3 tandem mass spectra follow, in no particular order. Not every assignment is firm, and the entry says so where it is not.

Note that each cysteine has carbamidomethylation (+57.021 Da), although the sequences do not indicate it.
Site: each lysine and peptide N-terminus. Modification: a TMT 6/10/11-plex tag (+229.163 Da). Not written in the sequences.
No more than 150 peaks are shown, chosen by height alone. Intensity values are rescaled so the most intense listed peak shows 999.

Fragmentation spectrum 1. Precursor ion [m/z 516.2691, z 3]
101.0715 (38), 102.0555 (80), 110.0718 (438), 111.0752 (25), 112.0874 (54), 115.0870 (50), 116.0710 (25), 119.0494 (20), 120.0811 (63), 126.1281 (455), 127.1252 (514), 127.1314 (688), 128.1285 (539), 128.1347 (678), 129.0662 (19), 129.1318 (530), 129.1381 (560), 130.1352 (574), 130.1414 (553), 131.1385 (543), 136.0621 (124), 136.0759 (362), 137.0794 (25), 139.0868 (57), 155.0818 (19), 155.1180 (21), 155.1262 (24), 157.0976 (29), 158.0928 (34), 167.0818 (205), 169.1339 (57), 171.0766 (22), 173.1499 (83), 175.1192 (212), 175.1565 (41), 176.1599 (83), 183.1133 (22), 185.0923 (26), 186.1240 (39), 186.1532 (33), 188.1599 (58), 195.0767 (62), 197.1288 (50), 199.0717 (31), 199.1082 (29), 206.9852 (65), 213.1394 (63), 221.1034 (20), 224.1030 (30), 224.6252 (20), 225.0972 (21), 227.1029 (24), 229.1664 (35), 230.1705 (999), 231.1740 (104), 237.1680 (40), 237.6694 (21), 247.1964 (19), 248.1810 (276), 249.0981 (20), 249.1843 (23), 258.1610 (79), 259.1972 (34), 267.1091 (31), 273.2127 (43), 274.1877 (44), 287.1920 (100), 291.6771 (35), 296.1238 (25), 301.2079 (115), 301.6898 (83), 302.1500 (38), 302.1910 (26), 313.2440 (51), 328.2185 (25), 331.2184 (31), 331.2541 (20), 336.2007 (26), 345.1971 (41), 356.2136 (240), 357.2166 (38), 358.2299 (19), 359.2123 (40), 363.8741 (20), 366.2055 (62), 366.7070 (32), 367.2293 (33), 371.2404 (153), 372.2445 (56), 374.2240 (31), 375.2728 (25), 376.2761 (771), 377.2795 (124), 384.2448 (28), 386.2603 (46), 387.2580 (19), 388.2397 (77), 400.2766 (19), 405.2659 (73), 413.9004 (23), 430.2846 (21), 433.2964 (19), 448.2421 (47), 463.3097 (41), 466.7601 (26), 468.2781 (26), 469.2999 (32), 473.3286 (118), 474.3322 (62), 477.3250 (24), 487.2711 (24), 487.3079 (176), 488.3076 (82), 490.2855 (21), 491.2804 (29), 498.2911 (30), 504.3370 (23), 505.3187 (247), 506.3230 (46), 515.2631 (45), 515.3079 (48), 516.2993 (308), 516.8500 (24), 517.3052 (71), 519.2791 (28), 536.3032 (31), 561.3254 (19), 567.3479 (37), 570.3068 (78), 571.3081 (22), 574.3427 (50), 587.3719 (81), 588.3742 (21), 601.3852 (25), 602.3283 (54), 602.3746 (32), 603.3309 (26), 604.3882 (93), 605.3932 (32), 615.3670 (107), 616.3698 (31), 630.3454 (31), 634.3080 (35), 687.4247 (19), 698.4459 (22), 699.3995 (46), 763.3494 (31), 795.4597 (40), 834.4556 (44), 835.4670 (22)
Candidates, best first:
1. GTQVYS(+79.97)PEK [99%]
Formula: C60[13C]8H110N13[15N]2O23P | Calculated mass: 1545.7846 Da | Precursor error: +0.6 ppm | Cleavages seen: 6 of 8 | Precursor neutral mass: 1545.785 Da
Interpreted peaks: 230.1705 = whole tag; 376.2761 = y1; 127.1314 = reporter ion; 128.1347 = reporter ion; 130.1352 = reporter ion; 129.1381 = reporter ion; 130.1414 = reporter ion; 131.1385 = reporter ion; 128.1285 = reporter ion; 129.1318 = reporter ion; 127.1252 = reporter ion; 126.1281 = reporter ion; 136.0759 = Imm-Y; 505.3187 = y2; 487.3079 = y2-H2O; 377.2795 = y1+i; 615.3670 = b4; 231.1740 = whole tag+i; 287.1920 = b1; 301.6898 = y3^2; 488.3076 = y2-H2O+i; 587.3719 = a4; 102.0555 = Imm-E; 388.2397 = b2; 506.3230 = y2+i; 834.4556 = y5-H3PO4; 101.0715 = Imm-Q; 259.1972 = a1; 602.3746 = y3; 616.3698 = b4+i; 498.2911 = b3-H2O; 336.2007 = y4-H3PO4^2; 302.1910 = y3^2+i; 137.0794 = Imm-Y+i; 835.4670 = y5-H3PO4+i; 588.3742 = a4+i

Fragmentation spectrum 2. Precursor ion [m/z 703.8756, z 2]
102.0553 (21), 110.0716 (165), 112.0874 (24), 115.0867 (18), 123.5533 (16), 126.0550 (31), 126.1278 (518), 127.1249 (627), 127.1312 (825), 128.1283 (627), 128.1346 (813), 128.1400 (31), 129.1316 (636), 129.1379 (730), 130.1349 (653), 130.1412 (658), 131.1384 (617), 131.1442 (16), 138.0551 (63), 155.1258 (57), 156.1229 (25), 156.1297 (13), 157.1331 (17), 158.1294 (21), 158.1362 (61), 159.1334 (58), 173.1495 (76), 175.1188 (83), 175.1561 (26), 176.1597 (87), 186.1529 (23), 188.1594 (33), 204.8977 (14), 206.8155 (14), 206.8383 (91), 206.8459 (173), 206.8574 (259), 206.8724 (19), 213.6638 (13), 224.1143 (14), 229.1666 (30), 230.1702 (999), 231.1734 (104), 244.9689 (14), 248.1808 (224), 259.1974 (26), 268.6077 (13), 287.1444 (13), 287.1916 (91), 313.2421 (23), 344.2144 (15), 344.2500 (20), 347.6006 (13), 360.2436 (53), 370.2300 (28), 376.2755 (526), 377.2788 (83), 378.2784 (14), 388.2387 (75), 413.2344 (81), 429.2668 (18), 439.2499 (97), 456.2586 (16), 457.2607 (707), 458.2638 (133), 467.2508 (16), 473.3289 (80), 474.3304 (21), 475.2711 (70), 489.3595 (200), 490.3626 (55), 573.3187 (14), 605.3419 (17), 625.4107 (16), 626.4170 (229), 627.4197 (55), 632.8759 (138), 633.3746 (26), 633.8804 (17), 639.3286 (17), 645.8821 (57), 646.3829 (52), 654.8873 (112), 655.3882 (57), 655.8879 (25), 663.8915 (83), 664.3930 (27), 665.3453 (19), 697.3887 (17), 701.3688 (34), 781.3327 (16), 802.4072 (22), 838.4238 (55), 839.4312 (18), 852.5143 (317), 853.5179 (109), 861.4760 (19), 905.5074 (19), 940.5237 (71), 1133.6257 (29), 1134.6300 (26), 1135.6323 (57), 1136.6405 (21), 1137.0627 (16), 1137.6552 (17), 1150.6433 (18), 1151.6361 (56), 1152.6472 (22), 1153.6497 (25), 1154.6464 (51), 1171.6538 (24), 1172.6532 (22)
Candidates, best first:
1. GTS(+79.97)PEHLK [99%]
Formula: C53[13C]8H102N13[15N]2O20P | Calculated mass: 1405.7372 Da | Precursor error: -0.4 ppm | Cleavages seen: 6 of 7 | Precursor neutral mass: 1405.737 Da
Interpreted peaks: 230.1702 = whole tag; 127.1312 = reporter ion; 128.1346 = reporter ion; 129.1379 = reporter ion; 457.2607 = b3-H3PO4; 130.1412 = reporter ion; 130.1349 = reporter ion; 129.1316 = reporter ion; 127.1249 = reporter ion; 128.1283 = reporter ion; 131.1384 = reporter ion; 376.2755 = y1; 126.1278 = reporter ion; 852.5143 = y5; 626.4170 = y3; 489.3595 = y2; 110.0716 = Imm-H; 458.2638 = b3-H3PO4+i; 654.8873 = p-H3PO4^2; 853.5179 = y5+i; 231.1734 = whole tag+i; 287.1916 = b1; 377.2788 = y1+i; 388.2387 = b2; 655.3882 = p-H3PO4^2+i; 490.3626 = y2+i; 627.4197 = y3+i; 360.2436 = a2; 128.1400 = reporter ion; 370.2300 = b2-H2O; 259.1974 = a1; 655.8879 = p-H3PO4^2+2i; 102.0553 = Imm-E; 467.2508 = b7-H3PO4^2; 781.3327 = b5; 131.1442 = reporter ion; 378.2784 = y1+2i

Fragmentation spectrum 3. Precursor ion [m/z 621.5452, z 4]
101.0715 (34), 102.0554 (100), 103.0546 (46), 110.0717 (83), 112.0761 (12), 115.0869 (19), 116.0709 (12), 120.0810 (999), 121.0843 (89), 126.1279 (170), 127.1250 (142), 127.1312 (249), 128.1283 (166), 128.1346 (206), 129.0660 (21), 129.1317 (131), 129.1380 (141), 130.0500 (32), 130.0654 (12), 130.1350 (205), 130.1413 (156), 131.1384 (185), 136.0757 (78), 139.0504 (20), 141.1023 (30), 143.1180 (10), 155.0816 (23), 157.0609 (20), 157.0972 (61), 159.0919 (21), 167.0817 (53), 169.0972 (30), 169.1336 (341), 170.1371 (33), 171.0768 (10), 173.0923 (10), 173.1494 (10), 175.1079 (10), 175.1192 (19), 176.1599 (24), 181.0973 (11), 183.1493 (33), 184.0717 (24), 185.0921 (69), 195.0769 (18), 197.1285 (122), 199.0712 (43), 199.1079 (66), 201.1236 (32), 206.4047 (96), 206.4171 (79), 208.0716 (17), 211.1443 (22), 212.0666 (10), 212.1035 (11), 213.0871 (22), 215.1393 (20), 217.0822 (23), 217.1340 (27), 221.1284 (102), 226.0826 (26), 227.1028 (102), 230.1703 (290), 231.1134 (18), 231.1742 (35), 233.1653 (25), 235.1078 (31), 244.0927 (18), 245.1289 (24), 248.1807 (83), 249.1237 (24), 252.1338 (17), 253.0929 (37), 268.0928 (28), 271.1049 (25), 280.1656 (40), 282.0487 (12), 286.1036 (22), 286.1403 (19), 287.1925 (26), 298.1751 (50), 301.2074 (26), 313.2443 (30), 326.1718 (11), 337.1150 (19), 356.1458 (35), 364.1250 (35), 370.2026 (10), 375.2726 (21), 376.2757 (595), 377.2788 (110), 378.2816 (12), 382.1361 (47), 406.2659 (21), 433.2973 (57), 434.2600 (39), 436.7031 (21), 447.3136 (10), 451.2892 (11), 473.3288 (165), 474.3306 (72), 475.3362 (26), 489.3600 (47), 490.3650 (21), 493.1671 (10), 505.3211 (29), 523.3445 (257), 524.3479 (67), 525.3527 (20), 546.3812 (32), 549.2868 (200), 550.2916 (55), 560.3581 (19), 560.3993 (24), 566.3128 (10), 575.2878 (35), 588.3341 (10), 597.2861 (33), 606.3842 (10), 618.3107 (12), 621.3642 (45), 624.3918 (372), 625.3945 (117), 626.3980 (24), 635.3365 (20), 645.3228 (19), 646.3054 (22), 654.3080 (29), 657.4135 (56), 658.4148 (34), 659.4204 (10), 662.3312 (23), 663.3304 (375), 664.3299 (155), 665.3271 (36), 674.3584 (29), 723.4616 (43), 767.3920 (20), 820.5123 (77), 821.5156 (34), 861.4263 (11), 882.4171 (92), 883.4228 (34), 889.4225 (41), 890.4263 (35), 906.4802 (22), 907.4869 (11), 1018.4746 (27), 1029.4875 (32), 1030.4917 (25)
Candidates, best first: no peptide assigned
Precursor neutral mass: 2482.152 Da

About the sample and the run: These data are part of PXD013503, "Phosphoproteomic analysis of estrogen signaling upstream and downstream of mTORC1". The specimen is from Homo sapiens. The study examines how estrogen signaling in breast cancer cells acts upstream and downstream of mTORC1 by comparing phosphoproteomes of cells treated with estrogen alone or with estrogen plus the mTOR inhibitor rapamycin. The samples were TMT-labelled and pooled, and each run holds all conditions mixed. Spectrometer: Q Exactive.